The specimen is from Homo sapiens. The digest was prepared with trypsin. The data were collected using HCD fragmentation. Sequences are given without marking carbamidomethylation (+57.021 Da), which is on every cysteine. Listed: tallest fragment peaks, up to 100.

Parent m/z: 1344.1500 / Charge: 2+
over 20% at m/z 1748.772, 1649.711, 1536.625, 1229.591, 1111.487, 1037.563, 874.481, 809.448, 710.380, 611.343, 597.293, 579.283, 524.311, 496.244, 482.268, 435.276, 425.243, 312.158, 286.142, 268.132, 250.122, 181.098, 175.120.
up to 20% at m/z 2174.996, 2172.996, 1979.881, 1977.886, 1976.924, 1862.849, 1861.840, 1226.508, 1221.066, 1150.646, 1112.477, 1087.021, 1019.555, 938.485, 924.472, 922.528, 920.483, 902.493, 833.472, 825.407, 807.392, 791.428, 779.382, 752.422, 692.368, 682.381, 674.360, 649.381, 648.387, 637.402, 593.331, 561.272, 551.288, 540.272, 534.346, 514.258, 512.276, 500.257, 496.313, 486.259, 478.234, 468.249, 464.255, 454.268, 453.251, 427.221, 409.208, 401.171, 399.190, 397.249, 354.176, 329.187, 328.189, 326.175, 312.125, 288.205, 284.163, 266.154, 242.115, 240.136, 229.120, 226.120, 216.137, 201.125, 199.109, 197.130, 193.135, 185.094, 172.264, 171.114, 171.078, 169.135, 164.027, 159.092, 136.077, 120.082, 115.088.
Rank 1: DLPTSPVDLVIN(deam)CLDCPENVFLR
Confidence: 0.60
Other contenders: DLPTSPVDLVINCLDCPENVFLR as its M+1 isotope, 0.30
From protein: Enhancer of mRNA-decapping protein 3 (EDC3, Q96F86); Residues: 398-420; Species: Homo sapiens; Measured neutral mass: 2686.285 Da
Interpreted peaks (first sequence):
y1 +R	175.12
y2 +L	288.21
y3 +F	435.28
y4 +V	534.35
y5 +N	648.39
y7 +PE	874.48
b2 +DL	229.12
b3 +P	326.18
b4 +T	427.22
b5 +S	514.26
b7 +PV	710.38
b8 +D	825.41
b9 +L	938.49
b10 +V	1037.56
b11 +I	1150.65
b4-H2O	409.21
b5-H2O	496.24
b7-H2O	692.37
b8-H2O	807.39
b9-H2O	920.48
b10-H2O	1019.56
a2	201.13
a5	486.26
a7	682.38
int. SPV-H2O	266.15
int. PTS-H2O	268.13
int. SPV	284.16
int. PTS	286.14
int. PVD	312.16
int. VDL	328.19
int. SPVD	399.19
int. PVDL	425.24
int. PTSPV	482.27
int. PVDLV	524.31
int. PTSPVD	597.29
int. PVDLVI	637.40
imm F	120.08